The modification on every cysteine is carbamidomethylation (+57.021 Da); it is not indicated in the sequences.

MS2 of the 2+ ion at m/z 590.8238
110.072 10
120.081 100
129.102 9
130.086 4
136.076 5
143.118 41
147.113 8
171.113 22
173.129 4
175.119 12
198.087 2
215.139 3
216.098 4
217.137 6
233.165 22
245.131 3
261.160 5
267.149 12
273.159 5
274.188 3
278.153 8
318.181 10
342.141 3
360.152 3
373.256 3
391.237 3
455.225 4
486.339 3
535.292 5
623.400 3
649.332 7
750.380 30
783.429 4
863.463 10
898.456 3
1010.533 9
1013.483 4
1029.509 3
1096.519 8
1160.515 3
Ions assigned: y1 (147.11), y2 (278.15), y3 (391.24), y5 (535.29), y6 (649.33), y7 (750.38), y8 (863.46), y9 (1010.53), b2 (171.11), b3 (318.18), y1-H2O (129.10), y1-NH3 (130.09), a2 (143.12), internal TN-H2O (198.09), internal IT (215.14), internal TN (216.10), internal IM-CO (217.14), internal FI-CO (233.17), internal IM (245.13), internal FI (261.16), internal TNGS (360.15), imm(F) (120.08)
First choice: AVFITNGSIMK [almost certain]
Modifications: none | Molecular formula: C53H89N13O15S | Precursor error: +0.7 ppm | Matched intensity: 77% | Bond coverage: 8 of 10

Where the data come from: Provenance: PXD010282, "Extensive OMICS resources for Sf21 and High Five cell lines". Species in the dataset: Spodoptera frugiperda and Trichoplusia ni. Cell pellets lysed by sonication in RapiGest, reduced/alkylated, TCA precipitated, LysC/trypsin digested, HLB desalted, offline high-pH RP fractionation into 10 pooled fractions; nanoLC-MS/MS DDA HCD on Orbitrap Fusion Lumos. Sample conditions: strain: Sf21; material: cells; extract: tryptic peptides, high pH reversed-phase prefractionated; method: MaxQuant Andromeda peak list, HCD FTMS. Protease: trypsin. The peak lists were processed by MaxQuant, which moves fragments of known charge to their 1+ m/z.